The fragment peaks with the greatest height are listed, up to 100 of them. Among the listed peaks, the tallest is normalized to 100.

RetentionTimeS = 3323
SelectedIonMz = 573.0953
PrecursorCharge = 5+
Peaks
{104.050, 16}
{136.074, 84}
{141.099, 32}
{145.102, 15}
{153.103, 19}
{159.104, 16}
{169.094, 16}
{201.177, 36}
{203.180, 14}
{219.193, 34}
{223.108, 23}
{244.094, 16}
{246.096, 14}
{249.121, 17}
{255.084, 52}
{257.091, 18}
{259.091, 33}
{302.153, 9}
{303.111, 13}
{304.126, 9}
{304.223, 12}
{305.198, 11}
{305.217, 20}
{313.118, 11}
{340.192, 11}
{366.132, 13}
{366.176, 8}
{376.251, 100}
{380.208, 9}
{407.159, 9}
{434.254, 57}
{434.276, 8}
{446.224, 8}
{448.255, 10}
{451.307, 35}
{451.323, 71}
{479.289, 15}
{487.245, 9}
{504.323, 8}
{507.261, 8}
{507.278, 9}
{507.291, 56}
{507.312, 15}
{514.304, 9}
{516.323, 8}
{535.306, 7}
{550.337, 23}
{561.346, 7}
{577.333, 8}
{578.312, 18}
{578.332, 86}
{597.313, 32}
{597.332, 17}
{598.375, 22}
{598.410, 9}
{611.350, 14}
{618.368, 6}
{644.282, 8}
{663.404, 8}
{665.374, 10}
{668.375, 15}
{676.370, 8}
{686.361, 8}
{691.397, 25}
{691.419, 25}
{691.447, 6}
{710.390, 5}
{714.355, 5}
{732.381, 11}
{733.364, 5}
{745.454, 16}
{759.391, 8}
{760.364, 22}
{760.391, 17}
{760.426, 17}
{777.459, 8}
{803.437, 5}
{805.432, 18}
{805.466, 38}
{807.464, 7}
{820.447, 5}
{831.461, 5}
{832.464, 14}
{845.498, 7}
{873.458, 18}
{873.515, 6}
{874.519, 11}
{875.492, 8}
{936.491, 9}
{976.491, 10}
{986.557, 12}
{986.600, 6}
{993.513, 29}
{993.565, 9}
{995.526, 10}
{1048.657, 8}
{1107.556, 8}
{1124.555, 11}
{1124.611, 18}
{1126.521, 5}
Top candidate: [iTRAQ8plex]-AMALNMGMLASYDQSVEFFK[iTRAQ8plex]
Certainty: 99%
Also possible: -
Formula: C114[13C]14H201N29[15N]2O36S3
Calculated monoisotopic mass: 2860.4423 Da
Precursor mass error: -0.8 ppm
Measured neutral mass: 2860.440 Da
Peaks accounted for: 104.050 [imm. M], 136.074 [imm. Y], 302.153 [GML internal], 303.111 [NMG internal], 366.132 [SYD internal], 376.251 [b1], 407.159 [YDQ internal], 451.323 [y1], 479.289 [a2], 507.291 [b2], 550.337 [a3], 578.332 [b3], 598.375 [y2], 691.419 [b4], 745.454 [y3], 777.459 [a5], 805.466 [b5], 936.491 [b6], 976.491 [b7-17], 993.513 [b7], 1124.555 [b8]

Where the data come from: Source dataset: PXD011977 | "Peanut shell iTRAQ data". Organism(s): Arachis hypogaea. Experimental condition: run type: fraction series; material: shell; extract: high-pH reversed-phase peptide fraction; itraq channels: mixed treatment conditions. The protease used was trypsin. MS instrument: TripleTOF 5600.